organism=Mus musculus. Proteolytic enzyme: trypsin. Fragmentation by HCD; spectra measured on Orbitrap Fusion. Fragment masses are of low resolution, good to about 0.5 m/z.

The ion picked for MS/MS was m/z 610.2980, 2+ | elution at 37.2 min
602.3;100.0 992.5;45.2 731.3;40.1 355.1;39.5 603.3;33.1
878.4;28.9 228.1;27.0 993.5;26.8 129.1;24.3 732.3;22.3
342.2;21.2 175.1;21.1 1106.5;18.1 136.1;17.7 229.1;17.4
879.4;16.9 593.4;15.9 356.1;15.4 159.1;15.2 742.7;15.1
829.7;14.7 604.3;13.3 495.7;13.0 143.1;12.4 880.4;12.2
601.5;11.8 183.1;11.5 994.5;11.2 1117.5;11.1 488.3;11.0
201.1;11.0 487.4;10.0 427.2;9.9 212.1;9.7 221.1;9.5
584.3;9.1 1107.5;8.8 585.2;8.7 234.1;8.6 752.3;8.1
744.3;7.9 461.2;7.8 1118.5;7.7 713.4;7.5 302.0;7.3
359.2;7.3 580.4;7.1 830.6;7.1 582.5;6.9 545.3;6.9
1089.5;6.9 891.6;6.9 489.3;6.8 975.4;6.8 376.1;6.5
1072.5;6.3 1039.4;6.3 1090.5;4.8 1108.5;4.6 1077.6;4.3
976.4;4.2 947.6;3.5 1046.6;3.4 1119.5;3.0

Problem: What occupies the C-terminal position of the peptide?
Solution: Arginine, symbol R.

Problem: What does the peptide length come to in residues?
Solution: 10 residues in total.

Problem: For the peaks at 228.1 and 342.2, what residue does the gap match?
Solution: The interval measures 114.1 and matches asparagine (N), residue mass 114.0.

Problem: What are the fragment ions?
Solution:
y(1) +R: 175.1
y(5): 602.3
y(6) +E: 731.3
y(7) +F: 878.4
y(8) +N: 992.5
y(9) +N: 1106.5
b(2) +IN: 228.1
b(3) +N: 342.2
b(4) +F: 489.3
y(5)-H2O: 584.3
y(6)-H2O: 713.4
y(8)-NH3: 975.4
y(9)-NH3: 1089.5
a(4): 461.2
parent-H2O++: 601.5
y(5) isotope: 603.3
y(6) isotope: 732.3
y(7) isotope: 879.4
y(8)-NH3 isotope: 976.4
y(8) isotope: 993.5
y(9)-NH3 isotope: 1090.5
y(9) isotope: 1107.5

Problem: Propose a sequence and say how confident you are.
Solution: INNFEPNCLR (confidence 99%)

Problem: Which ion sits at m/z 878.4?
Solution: m/z 878.4 is labelled y(7), which refers to the last 7 residues (FEPNCLR), charge 1+.

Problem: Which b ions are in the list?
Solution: b2, b3 and b4.